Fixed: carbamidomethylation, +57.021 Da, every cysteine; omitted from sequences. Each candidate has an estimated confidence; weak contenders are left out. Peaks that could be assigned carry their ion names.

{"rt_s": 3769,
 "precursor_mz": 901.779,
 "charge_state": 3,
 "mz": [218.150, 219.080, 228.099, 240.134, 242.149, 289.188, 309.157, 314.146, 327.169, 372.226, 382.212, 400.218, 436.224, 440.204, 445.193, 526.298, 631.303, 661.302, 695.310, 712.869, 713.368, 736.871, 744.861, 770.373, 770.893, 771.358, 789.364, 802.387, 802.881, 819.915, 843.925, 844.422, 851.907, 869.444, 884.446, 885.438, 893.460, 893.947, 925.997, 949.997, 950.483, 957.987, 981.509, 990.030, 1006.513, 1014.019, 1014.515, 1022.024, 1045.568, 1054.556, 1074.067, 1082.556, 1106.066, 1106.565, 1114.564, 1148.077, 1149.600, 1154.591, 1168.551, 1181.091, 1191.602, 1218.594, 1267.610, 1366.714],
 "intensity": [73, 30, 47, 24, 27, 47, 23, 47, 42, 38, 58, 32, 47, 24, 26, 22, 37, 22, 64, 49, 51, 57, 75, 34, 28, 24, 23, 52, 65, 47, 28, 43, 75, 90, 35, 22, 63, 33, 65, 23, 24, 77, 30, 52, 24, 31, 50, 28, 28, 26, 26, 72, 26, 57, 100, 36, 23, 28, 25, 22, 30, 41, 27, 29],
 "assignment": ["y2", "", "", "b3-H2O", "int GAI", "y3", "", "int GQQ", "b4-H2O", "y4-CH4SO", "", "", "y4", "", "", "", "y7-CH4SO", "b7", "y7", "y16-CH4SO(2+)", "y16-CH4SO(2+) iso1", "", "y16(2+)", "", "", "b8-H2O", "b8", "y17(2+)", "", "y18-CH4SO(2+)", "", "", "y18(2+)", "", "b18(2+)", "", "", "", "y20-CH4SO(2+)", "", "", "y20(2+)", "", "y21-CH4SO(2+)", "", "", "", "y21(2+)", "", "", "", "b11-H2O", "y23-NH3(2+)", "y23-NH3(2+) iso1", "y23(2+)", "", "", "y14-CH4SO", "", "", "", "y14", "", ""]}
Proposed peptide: VGTSMGQQIVVDNRPGAGGAIGSDM(+15.99)AAK
Reliability: 90%
Alternatives: none
Elemental formula: C110H187N35O40S2
Share of listed intensity explained: 55%
Backbone bonds with an ion: 12 of 27
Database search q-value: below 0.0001
Protein match: Extra-cytoplasmic Solute Receptor protein (bug, Q1LQ67)
Residues: 56-83
Taxon: Cupriavidus metallidurans
Precursor neutral mass: 2702.315 Da
Order not shown by the fragments: V1-M5, G6-Q7, I9-V10, N13-R14, P15-G18, G19-I21, G22-D24, A27-K28

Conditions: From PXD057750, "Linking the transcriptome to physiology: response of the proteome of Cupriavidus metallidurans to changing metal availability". The sample was taken from Cupriavidus metallidurans CH34. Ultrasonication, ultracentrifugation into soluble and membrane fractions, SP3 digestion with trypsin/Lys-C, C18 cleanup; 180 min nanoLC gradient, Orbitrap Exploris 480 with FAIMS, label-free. Recorded for this sample: medium: Tris-buffered mineral salt medium with sodium gluconate. Protease used: trypsin. MS instrument: Orbitrap Exploris 480 | fragmentation: HCD.